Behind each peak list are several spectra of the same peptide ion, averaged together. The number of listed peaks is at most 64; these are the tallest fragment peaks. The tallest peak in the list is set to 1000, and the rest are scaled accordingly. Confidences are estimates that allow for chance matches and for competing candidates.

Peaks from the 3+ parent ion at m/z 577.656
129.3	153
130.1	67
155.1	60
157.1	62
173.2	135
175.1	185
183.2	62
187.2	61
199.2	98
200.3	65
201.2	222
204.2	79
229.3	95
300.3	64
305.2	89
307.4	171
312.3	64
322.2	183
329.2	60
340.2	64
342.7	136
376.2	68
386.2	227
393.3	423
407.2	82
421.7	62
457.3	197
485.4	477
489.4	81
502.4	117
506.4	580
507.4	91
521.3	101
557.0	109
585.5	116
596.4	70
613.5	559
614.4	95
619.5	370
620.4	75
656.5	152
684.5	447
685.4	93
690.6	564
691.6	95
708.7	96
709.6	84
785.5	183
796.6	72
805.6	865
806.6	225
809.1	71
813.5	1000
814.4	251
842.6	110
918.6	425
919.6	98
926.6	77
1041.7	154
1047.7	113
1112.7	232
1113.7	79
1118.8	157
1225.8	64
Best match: RTAGVQAEIDALLAFR (confident, 99%)
Calculated mass: 1729.9475 Da | Residues the ladder does not order: R1-A3
Peak labels:
  129.3 a1
  157.1 y1-H2O
  175.1 y1
  305.2 y2-NH3
  307.4 b6²⁺
  312.3 b3-NH3
  322.2 y2
  329.2 b3
  342.7 b7²⁺
  386.2 b4
  393.3 y3
  407.2 b8²⁺
  485.4 b5
  489.4 y4-NH3
  506.4 y4
  507.4 y4 iso1
  521.3 b10²⁺
  557.0 b11²⁺
  596.4 b6-NH3
  613.5 b6 or b12²⁺
  619.5 y5
  620.4 y5 iso1
  656.5 a7
  684.5 b7
  685.4 b7 iso1
  690.6 y6
  691.6 y6 iso1
  796.6 b8-NH3
  805.6 y7
  806.6 y7 iso1
  813.5 b8
  814.4 b8 iso1
  918.6 y8
  919.6 y8 iso1
  926.6 b9
  1041.7 b10
  1047.7 y9
  1112.7 b11
  1113.7 b11 iso1
  1118.8 y10
  1225.8 b12

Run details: The sample analysed here came from Zea mays. The data were collected using HCD fragmentation. Expect fragment mass errors of up to 0.5 m/z.